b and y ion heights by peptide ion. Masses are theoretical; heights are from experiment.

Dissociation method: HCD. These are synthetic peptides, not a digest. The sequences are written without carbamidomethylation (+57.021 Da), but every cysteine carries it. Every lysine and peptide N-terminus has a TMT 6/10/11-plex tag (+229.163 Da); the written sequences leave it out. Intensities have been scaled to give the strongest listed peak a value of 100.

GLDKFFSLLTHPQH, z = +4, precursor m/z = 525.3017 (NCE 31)
156.077 : 56 (y1),
259.627 : 19 (y4^2),
284.135 : 6 (y2),
310.151 : 16 (y5^2),
366.693 : 9 (y6^2),
381.188 : 88 (y3),
423.235 : 6 (y7^2),
436.784 : 47 (b4^2),
510.318 : 88 (b5^2),
515.303 : 9 (b3),
518.247 : 12 (y4),
573.340 : 6 (b11^3),
583.852 : 41 (b6^2),
619.295 : 41 (y5),
627.368 : 100 (b7^2),
648.377 : 41 (b13^3),
683.910 : 94 (b8^2),
732.379 : 28 (y6),
740.452 : 38 (b9^2),
790.976 : 34 (b10^2),
845.463 : 6 (y7),
859.506 : 3 (b11^2),
932.495 : 6 (y8)

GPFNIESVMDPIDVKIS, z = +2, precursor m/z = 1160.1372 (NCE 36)
287.192 : 38 (b1),
384.244 : 4 (b2),
531.313 : 21 (b3),
576.392 : 51 (y3),
645.356 : 81 (b4),
675.460 : 88 (y4),
758.440 : 34 (b5),
790.487 : 23 (y5),
887.482 : 43 (b6),
903.571 : 3 (y6),
974.514 : 30 (b7),
1000.624 : 100 (y7),
1051.074 : 40 (b15^2),
1073.583 : 23 (b8),
1107.616 : 13 (b16^2),
1115.651 : 12 (y8),
1204.623 : 12 (b9),
1246.691 : 11 (y9),
1319.650 : 65 (b10),
1345.760 : 4 (y10),
1432.792 : 5 (y11),
1529.787 : 2 (b12),
1561.834 : 4 (y12),
1644.814 : 6 (b13)

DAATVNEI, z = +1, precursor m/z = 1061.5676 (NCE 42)
345.197 : 100 (b1),
416.234 : 80 (b2),
487.271 : 82 (b3),
588.319 : 40 (b4),
687.387 : 5 (b5),
801.430 : 3 (b6)

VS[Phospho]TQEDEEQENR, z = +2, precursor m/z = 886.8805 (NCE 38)
175.119 : 70 (y1),
289.162 : 99 (y2),
329.239 : 97 (b1),
418.204 : 14 (y3),
496.237 : 4 (b2),
546.263 : 51 (y4),
675.306 : 32 (y5),
725.343 : 6 (b4),
804.348 : 100 (y6),
919.375 : 24 (y7),
969.413 : 7 (b6),
1048.418 : 11 (y8),
1176.476 : 8 (y9),
1277.524 : 14 (y10)